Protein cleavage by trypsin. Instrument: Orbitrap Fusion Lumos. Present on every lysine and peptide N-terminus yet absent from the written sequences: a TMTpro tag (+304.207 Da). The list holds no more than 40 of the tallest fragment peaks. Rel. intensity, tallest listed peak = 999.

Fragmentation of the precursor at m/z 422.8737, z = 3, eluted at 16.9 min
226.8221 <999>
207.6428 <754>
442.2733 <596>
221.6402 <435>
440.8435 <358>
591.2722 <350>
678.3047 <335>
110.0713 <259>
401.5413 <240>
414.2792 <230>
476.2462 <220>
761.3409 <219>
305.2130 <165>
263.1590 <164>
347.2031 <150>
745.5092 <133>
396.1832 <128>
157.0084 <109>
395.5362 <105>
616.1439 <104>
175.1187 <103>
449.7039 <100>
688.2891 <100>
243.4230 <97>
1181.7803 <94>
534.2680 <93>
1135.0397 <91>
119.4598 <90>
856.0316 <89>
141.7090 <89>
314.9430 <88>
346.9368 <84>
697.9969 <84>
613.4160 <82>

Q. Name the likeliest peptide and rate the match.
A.
1) HM(+15.99)SDETAR, probability 99%

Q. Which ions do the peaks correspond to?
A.
mz,ion
442.2733,b1
221.6402,b1(2+)
591.2722,y5
678.3047,y6
110.0713,H immonium
401.5413,precursor-CH4SO(3+)
414.2792,a1
476.2462,y4
761.3409,y7-CH4SO
305.2130,cleaved tag
347.2031,y3
396.1832,b4(2+)
175.1187,y1